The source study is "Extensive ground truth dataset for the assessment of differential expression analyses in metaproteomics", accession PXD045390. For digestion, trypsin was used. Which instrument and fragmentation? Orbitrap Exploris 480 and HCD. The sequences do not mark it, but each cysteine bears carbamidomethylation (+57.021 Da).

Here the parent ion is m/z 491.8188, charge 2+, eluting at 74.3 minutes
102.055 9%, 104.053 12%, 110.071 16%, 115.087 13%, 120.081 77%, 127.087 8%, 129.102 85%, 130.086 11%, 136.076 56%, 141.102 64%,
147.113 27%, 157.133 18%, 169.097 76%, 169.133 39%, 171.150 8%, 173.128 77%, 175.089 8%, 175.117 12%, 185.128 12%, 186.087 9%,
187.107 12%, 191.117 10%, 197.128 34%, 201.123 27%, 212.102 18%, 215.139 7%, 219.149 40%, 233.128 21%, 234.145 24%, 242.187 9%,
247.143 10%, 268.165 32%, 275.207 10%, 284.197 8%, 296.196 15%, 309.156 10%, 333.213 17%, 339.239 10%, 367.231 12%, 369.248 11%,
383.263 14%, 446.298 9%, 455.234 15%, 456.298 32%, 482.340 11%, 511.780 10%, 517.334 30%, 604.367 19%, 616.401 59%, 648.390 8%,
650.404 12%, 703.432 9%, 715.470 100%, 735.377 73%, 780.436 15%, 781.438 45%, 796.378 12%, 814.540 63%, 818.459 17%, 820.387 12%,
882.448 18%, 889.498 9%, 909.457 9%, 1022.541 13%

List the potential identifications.
APVVVAIVSK (99%)

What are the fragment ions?
y1-H2O at 129.102; y1-NH3 at 130.086; a2 at 141.102; y1 at 147.113; b2 at 169.097; y2 at 234.145; b3 at 268.165; int VAI at 284.197; int PVV at 296.196; y3 at 333.213; a4 at 339.239; b4 at 367.231; int VVVA at 369.248; int VVAI at 383.263; y4 at 446.298; y9++ at 456.298; y5 at 517.334; y6 at 616.401; y7 at 715.470; y8 at 814.540
Probable co-eluting peptide: LKAGECHLIPYPNAADVSELKK (5+), giving b2 at 242.187; y2 at 275.207; y5 at 604.367; y6 at 703.432; b7 at 796.378; y7 at 818.459; y8 at 889.498; b8 at 909.457; b9 at 1022.541